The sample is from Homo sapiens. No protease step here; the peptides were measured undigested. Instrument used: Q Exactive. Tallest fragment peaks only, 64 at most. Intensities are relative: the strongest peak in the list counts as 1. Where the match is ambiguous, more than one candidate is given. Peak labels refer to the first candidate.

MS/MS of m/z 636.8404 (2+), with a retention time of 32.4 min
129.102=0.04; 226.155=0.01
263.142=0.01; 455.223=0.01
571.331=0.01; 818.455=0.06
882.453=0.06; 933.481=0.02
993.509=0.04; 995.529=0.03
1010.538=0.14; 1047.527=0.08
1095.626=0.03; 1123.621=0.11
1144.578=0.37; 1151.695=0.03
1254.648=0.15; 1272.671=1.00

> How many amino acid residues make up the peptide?
11 amino acid residues.

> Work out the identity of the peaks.
226.155	b2
263.142	y2
455.223	b4
818.455	y7
933.481	y8
993.509	b9-NH3
1010.538	b9
1047.527	y9
1095.626	a10
1123.621	b10
1144.578	y10
1272.671	precursor

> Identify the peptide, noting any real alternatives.
KPNDSRALQLM 0.99

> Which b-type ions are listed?
b2, b4, b9 and b10.

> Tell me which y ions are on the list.
y2, y7, y8, y9 and y10.